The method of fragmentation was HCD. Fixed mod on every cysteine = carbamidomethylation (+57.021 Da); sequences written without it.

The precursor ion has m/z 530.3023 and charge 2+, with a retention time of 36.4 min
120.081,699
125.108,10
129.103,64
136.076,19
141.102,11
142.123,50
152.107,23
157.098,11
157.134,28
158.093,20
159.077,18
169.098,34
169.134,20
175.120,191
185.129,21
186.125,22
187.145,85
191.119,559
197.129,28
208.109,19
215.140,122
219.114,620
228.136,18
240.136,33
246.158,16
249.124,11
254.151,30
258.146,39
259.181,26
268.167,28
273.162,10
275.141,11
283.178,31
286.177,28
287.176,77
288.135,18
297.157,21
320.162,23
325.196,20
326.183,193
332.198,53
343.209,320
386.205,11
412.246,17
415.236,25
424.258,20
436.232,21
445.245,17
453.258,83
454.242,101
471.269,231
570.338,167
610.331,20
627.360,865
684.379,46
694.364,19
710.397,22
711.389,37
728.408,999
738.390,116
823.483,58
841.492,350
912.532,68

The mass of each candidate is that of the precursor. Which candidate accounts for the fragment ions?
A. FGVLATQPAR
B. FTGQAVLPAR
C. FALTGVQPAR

C, i.e. FALTGVQPAR. Counting the matched b and y ions gives 5 for A, 5 for B and 11 for C.

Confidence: secure
Fragment ions:
Imm-F	120.08
internal GV-CO	129.10
internal PA-CO	141.10
internal GV	157.10
internal AL-CO	157.13
y1-NH3	158.09
internal TG	159.08
internal PA	169.10
y1	175.12
internal AL	185.13
internal LT-CO	187.15
a2	191.12
internal LT-H2O	197.13
internal LT	215.14
b2	219.11
internal VQ	228.14
internal TGV-H2O	240.14
y2	246.16
internal TGV	258.15
internal ALT-H2O	268.17
internal ALT	286.18
internal QPA	297.16
y3-NH3	326.18
b3	332.20
y3	343.21
internal TGVQ	386.21
y8-H2O++	412.25
b4-H2O	415.24
y4-H2O	453.26
y4-NH3	454.24
y4	471.27
y5	570.34
y6-NH3	610.33
y6	627.36
y7-H2O	710.40
y7	728.41
y8-H2O	823.48
y8	841.49
y9	912.53